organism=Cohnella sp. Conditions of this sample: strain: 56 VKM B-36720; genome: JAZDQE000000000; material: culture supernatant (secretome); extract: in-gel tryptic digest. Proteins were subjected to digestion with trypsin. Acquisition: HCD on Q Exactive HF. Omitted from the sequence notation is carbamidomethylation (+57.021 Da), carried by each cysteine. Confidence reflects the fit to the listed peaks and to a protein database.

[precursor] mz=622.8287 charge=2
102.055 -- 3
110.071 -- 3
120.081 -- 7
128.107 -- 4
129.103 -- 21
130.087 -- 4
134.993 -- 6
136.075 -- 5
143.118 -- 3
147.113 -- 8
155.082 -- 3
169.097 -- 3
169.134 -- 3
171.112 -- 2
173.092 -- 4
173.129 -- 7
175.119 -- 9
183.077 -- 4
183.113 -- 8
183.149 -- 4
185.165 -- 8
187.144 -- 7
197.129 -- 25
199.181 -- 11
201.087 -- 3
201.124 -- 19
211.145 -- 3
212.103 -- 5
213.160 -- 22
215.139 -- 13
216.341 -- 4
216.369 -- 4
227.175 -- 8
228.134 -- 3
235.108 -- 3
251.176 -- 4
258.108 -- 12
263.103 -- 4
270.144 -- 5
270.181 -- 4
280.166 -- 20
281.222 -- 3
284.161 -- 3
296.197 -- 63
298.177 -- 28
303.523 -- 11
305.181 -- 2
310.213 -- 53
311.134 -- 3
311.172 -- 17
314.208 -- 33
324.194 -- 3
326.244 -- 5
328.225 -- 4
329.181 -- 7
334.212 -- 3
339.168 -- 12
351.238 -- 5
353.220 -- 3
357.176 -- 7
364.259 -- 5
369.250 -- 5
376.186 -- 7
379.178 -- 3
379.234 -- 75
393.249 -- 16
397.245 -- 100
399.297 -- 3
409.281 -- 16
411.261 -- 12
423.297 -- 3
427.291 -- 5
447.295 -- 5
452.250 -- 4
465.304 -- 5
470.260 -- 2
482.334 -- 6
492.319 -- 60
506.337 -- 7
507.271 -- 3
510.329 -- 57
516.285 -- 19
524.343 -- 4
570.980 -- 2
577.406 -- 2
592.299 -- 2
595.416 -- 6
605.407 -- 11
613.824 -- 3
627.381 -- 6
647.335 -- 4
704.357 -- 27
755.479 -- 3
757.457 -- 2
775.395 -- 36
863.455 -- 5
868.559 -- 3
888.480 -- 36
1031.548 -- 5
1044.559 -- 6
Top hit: EAGVLAGMPLMR 90%
Molecular formula: C53H93N15O15S2 | Precursor error: +0.9 ppm | Share of listed intensity explained: 16% | Backbone bonds with an ion: 7 of 11 | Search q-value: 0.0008 | Protein: nicotinate-nucleotide diphosphorylase (carboxylating) (nadC, A0ABT6TT29) | Neutral mass: 1243.643 Da | Order not shown by the fragments: E1-A2, M8-M11
Identified fragments:
| m/z | ion |
|---|---|
| 102.06 | a(1) |
| 173.09 | a(2) |
| 175.12 | y(1) |
| 183.08 | b(2)-H2O |
| 201.09 | b(2) |
| 258.11 | b(3) |
| 329.18 | a(4) |
| 339.17 | b(4)-H2O |
| 357.18 | b(4) |
| 452.25 | b(5)-H2O |
| 470.26 | b(5) |
| 613.82 | prec-H2O^2 |
| 647.34 | y(5) |
| 704.36 | y(6) |
| 775.40 | y(7) |
| 888.48 | y(8) |
| 1044.56 | y(10) |